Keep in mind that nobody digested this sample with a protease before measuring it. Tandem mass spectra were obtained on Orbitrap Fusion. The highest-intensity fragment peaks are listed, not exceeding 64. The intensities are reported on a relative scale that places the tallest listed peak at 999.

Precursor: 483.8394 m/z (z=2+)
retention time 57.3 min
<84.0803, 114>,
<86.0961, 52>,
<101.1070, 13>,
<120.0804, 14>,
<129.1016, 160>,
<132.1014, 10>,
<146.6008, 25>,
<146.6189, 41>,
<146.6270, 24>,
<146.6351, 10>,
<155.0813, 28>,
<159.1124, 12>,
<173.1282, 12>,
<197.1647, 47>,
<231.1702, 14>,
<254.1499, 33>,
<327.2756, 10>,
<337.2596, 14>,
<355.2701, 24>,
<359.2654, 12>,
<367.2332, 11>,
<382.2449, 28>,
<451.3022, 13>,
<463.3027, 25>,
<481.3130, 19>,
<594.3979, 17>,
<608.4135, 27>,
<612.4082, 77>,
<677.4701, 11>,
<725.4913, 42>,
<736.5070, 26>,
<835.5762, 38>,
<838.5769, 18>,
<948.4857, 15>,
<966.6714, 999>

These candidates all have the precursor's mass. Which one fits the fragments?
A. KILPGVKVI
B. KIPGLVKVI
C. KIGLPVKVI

A, sequence KILPGVKVI. Ion matches (b and y): 10 for A, 8 for B and 8 for C.

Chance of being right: 99%
Ion assignments:
prec: 966.6714
Imm-K-NH3: 84.0803
y6: 612.4082
Imm-L/I: 86.0961
y7: 725.4913
b8: 835.5762
b6: 608.4135
b7: 736.5070
b3: 355.2701
y8: 838.5769
y2: 231.1702
b3-H2O: 337.2596
a1: 101.1070
y3: 359.2654
a3: 327.2756
y1: 132.1014